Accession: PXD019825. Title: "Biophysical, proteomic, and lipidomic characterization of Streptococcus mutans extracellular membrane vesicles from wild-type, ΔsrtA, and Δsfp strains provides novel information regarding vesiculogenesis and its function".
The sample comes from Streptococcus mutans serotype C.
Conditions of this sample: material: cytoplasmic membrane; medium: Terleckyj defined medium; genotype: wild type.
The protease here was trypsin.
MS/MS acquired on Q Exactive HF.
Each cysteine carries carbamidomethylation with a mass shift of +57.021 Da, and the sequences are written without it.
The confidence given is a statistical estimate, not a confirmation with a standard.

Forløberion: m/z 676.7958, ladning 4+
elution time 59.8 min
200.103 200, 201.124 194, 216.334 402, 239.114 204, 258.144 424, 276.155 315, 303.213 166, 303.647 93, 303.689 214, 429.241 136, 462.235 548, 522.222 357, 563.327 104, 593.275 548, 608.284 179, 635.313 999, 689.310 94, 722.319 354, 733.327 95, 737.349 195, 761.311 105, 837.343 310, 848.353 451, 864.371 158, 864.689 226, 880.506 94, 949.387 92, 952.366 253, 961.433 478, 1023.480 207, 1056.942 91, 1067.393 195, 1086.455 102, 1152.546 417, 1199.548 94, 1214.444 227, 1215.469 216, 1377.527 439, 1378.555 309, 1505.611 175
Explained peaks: {"201.124": "b_2", "239.114": "internal TH", "258.144": "y_2-H2O", "276.155": "y_2", "462.235": "y_3", "593.275": "y_4", "635.313": "b_5", "722.319": "y_5", "737.349": "b_12-NH3^2", "837.343": "y_6", "864.371": "y_20^3", "952.366": "y_7", "961.433": "b_8", "1067.393": "y_8", "1199.548": "b_10", "1214.444": "y_9", "1377.527": "y_10", "1505.611": "y_11"}
Proposed sequence: LSYRDPNDTHKYFDDDEMWEK
Confidence in the match: 99%
Close rivals: nothing close
Formula: C119H166N30O41S
Error: -0.2 ppm
Matched intensity: 58%
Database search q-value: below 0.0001
Protein: Threonine--tRNA ligase (thrS, Q8DT12)
Taxon: Streptococcus mutans
Neutral mass: 2703.154 Da